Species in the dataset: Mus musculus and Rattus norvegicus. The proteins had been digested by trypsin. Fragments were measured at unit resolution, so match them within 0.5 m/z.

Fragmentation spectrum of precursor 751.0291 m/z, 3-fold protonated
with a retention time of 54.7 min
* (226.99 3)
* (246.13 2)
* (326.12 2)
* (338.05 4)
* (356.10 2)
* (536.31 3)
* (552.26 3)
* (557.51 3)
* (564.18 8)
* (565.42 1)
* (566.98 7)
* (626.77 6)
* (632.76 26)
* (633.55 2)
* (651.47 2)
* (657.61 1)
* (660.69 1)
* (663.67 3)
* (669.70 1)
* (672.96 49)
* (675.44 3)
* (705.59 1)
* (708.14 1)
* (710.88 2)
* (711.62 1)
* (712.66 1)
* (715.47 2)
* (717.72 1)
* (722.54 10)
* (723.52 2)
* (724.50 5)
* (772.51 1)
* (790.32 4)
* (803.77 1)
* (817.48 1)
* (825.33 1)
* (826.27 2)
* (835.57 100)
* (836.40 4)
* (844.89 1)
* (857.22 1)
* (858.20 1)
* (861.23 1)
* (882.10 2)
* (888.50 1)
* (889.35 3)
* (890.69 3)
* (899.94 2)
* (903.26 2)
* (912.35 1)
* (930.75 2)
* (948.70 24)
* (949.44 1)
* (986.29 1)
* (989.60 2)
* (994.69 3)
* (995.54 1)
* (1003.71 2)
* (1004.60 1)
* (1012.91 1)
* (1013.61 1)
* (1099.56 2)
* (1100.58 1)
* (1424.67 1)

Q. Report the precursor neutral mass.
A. The value is 2250.065 Da, the product of (m/z − 1.00728) and 3.

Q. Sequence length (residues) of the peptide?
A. A total of 19 residues.

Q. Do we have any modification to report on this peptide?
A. None.

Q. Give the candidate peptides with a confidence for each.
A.
#1 EPEPEPEVPDTKLDWQDVK | 99%

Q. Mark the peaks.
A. b2 (226.99), b5-H2O (564.18), y9^2 (566.98), y16^3 (632.76), y11^2 (672.96), y5 (675.44), y12^2 or b13-H2O^2 (722.54), y14^2 (835.57), b8-H2O (889.35), y15^2 (899.94), y16^2 (948.70)

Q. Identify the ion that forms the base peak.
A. That's y14^2 at m/z 835.57, in other words the last 14 residues (PEVPDTKLDWQDVK), charge 2+.

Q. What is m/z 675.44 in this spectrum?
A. The ion y5 gives the peak at m/z 675.44; it corresponds to the last 5 residues (WQDVK), charge 1+.

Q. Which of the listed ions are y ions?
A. y5, y9, y11, y14, y15 and y16.